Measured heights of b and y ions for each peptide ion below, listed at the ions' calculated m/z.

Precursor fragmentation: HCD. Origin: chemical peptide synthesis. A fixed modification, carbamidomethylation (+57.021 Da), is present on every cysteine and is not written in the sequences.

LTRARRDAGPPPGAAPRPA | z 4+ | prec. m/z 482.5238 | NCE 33
186.124:0.03 (b3++)
187.108:0.25 (y2)
220.634:0.07 (y4++)
290.507:0.04 (b7+++)
333.193:0.30 (b9+++)
365.544:1.00 (b10+++)
397.895:0.87 (b11+++)
417.235:0.06 (y9++)
430.246:0.08 (b12+++)
440.262:0.33 (y4)
449.253:0.24 (b13+++)
472.932:0.17 (b14+++)
499.286:0.08 (b9++)
511.299:0.15 (y5)
547.812:0.04 (b10++)
582.336:0.15 (y6)
639.357:0.38 (y7)
673.376:0.22 (b13++)
708.895:0.14 (b14++)
736.410:0.45 (y8)
833.463:0.05 (y9)

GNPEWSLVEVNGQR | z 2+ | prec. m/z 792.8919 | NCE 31
172.072:0.07 (b2)
175.119:0.07 (y1)
269.124:0.07 (b3)
303.178:0.02 (y2)
360.199:0.08 (y3)
398.167:0.09 (b4)
474.242:0.18 (y4)
573.310:0.24 (y5)
584.246:0.06 (b5)
594.312:0.01 (y10++)
671.278:0.04 (b6)
702.353:0.58 (y6)
707.360:0.13 (y12++)
801.421:0.69 (y7)
883.431:0.01 (b8)
914.505:0.38 (y8)
1001.537:1.00 (y9)
1187.617:0.70 (y10)
1316.659:0.15 (y11)
1413.712:0.07 (y12)

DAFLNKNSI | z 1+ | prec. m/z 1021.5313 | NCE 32
187.071:0.14 (b2)
334.140:1.00 (b3)
447.224:0.13 (b4)
461.272:0.39 (y4)
561.267:0.05 (b5)
575.315:0.16 (y5)
688.399:0.12 (y6)
689.362:0.05 (b6)
803.405:0.20 (b7)

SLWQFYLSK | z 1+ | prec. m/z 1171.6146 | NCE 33
147.113:0.17 (y1)
201.123:0.20 (b2)
234.145:0.46 (y2)
347.229:0.40 (y3)
387.203:0.56 (b3)
510.292:1.00 (y4)
515.261:0.83 (b4)
657.361:0.88 (y5)
662.330:0.92 (b5)
785.419:0.40 (y6)
825.393:0.42 (b6)
938.477:0.13 (b7)
971.499:0.38 (y7)

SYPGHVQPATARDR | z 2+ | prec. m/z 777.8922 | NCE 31
175.119:0.48 (y1)
290.146:0.06 (y2)
542.236:0.08 (b5)
575.807:0.10 (y10++)
618.332:0.03 (y5)
641.304:0.06 (b6)
652.845:1.00 (y12++)
734.376:0.05 (y13++)
786.422:0.12 (y7)
914.480:0.09 (y8)
1013.549:0.07 (y9)
1109.537:0.03 (b11)
1207.629:0.03 (y11)
1380.666:0.30 (b13)

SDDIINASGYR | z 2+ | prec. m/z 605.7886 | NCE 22
175.119:0.04 (y1)
203.066:0.09 (b2)
318.093:0.55 (b3)
338.182:0.02 (y2)
390.704:0.01 (y7++)
395.204:0.14 (y3)
431.177:0.63 (b4)
447.246:0.01 (y8++)
482.236:0.30 (y4)
504.759:0.05 (y9++)
544.261:0.27 (b5)
553.273:0.25 (y5)
658.304:0.06 (b6)
667.316:0.96 (y6)
729.341:0.09 (b7)
780.400:1.00 (y7)
816.373:0.03 (b8)
893.484:0.11 (y8)
1008.511:0.15 (y9)

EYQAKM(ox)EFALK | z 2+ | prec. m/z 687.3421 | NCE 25
147.113:0.67 (y1)
260.197:0.42 (y2)
293.113:0.21 (b2)
331.234:0.27 (y3)
421.172:0.37 (b3)
441.741:0.06 (y7++)
477.260:0.09 (y8++)
478.302:0.33 (y4)
492.209:0.18 (b4)
522.229:0.08 (b8++)
541.289:0.70 (y9++)
557.747:0.20 (b9++)
607.345:0.15 (y5)
614.289:0.07 (b10++)
620.304:0.06 (b5)
622.821:1.00 (y10++)
754.380:0.43 (y6)
767.339:0.06 (b6)
882.475:0.45 (y7)
896.382:0.21 (b7)
953.512:0.82 (y8)
1043.450:0.11 (b8)
1081.571:0.35 (y9)
1114.487:0.37 (b9)
1227.571:0.43 (b10)

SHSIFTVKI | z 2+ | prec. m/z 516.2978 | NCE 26
132.102:0.19 (y1)
225.098:1.00 (b2)
260.197:0.58 (y2)
312.130:0.18 (b3)
359.265:0.05 (y3)
425.214:0.10 (b4)
460.313:0.03 (y4)
472.782:0.21 (y8++)
572.283:0.12 (b5)
607.381:0.12 (y5)
673.330:0.23 (b6)
720.465:0.10 (y6)
772.399:0.48 (b7)
807.497:0.86 (y7)
900.494:0.07 (b8)

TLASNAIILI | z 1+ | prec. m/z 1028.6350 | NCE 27
487.251:0.14 (b5)
558.288:0.99 (b6)
671.372:1.00 (b7)
784.456:0.80 (b8)
897.540:0.20 (b9)